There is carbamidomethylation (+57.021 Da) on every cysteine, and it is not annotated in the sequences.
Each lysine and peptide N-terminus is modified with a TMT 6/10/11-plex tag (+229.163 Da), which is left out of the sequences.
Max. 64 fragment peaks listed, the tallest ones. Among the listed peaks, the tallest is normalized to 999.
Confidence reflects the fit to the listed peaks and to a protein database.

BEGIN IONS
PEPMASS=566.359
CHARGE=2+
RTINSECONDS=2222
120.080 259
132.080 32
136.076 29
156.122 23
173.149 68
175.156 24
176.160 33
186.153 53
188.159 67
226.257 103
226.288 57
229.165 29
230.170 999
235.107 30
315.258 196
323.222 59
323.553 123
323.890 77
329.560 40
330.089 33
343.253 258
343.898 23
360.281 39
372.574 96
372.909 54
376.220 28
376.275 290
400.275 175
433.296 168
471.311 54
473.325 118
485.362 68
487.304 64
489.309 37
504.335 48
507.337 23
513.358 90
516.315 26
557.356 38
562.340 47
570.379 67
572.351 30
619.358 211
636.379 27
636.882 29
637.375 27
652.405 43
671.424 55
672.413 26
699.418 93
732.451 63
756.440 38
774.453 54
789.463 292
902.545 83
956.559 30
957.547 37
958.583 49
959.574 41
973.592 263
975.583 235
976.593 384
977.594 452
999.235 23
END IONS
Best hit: LGLGEGK
Match probability: 99%
Elemental formula: C45[13C]8H92N10[15N]2O14
Bonds covered: 6 of 6
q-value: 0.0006
Species: Homo sapiens
Labelled peaks:
230.17,cleaved tag
315.26,a(1)
343.25,b(1)
376.28,y(1)
400.28,b(2)
433.30,y(2)
485.36,a(3)
513.36,b(3)
557.36,prec-18^2
562.34,y(3)
570.38,b(4)
619.36,y(4)
671.42,a(5)
699.42,b(5)
732.45,y(5)
756.44,b(6)
789.46,y(6)

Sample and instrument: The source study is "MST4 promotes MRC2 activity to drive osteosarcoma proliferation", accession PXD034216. The sample comes from Homo sapiens. Experimental condition: strain: SaOS-2; material: osteosarcoma cells; tmt mix: MST4 overexpression and empty vector control, three replicates each. The proteins underwent trypsin digestion. Instrument = Orbitrap Fusion; fragmentation = HCD.